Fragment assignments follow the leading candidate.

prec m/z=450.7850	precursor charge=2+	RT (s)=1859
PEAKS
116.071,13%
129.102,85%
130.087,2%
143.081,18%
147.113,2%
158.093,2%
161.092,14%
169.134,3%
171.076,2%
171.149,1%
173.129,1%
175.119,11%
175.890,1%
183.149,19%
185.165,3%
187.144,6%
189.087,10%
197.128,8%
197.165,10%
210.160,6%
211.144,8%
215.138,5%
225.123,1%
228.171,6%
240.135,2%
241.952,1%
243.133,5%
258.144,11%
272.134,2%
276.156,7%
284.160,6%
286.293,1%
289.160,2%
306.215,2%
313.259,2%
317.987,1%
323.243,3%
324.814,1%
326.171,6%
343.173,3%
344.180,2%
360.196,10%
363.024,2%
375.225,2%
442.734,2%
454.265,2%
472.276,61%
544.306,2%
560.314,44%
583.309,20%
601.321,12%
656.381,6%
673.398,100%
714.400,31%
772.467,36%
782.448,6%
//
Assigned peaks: y1 (175.119), y2 (289.160), y3 (360.196), y5 (560.314), y6 (673.398), y7 (772.467), b2 (228.171), y1-NH3 (158.093), y2-NH3 (272.134), y3-NH3 (343.173), b2-H2O (210.160), b2-NH3 (211.144), b3-H2O (323.243), a3 (313.259)
ID: KVISIANR (very strong, 99%)
PTMs: none; Formula: C39H73N13O11; Calculated monoisotopic mass: 899.5553 Da; Mass error: +0.2 ppm; Intensity explained: 37%; Bond coverage: 6 of 7; From protein: Apoptosis facilitator Bcl-2-like protein 14 (BCL2L14, Q9BZR8); Residues: 149-156; Species: Homo sapiens; Precursor neutral mass: 899.555 Da

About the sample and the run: This one is from Homo sapiens. Fragmented using HCD.